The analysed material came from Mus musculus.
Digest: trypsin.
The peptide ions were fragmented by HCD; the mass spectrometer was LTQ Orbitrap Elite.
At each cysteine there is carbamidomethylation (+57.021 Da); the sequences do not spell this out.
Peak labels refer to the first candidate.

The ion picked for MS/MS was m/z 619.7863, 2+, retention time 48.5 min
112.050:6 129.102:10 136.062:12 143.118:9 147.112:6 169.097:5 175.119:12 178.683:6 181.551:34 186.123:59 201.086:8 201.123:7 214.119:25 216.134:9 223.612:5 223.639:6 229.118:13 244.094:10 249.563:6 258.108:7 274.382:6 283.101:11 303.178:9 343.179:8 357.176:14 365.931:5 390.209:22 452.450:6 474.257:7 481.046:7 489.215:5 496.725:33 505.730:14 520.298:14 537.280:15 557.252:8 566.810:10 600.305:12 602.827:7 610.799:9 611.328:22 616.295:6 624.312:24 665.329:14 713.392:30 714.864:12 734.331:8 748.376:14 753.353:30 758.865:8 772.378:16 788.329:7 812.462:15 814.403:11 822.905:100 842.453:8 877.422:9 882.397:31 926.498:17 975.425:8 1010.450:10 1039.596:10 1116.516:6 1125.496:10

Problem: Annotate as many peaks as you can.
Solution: y1 175.12; a2 201.12; b2 229.12; y2 303.18; b3 357.18; y3 390.21; y8-H2O(2+) 496.73; y8(2+) 505.73; y4 537.28; y5 624.31; y6 753.35; y7 882.40; y8 1010.45

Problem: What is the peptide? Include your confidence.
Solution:
1. LDQEESFSQR (99%)

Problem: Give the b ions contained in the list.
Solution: b2 and b3.

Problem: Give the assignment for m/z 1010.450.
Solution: m/z: 1010.450 | Ion: y8 | Description: the last 8 residues (QEESFSQR), charge 1+

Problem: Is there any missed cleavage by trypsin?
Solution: No, none.